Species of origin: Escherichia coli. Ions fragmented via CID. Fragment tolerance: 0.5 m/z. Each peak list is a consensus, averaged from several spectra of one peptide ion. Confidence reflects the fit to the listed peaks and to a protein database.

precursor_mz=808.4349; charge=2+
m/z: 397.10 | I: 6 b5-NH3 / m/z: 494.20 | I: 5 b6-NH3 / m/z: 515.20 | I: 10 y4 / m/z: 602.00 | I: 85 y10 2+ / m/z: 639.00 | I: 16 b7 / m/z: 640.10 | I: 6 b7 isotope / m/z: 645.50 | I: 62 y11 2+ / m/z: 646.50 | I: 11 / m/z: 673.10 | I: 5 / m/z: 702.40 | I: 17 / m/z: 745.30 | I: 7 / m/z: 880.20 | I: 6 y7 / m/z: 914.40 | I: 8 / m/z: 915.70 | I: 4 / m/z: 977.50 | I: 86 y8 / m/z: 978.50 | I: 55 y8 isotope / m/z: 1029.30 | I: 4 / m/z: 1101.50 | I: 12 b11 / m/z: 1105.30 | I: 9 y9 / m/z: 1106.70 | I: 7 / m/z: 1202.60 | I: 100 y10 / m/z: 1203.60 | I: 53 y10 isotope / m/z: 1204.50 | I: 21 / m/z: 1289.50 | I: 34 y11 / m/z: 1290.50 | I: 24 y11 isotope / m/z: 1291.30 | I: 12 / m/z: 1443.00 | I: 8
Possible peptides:
  GGVISPQPAFM[+15.9949]QLVR: 90%
Intensity explained: 85%; Backbone bonds with an ion: 6 of 14; Protein's organism: Escherichia coli; Residues the ladder does not order: G1-I4, A9-M11, Q12-R15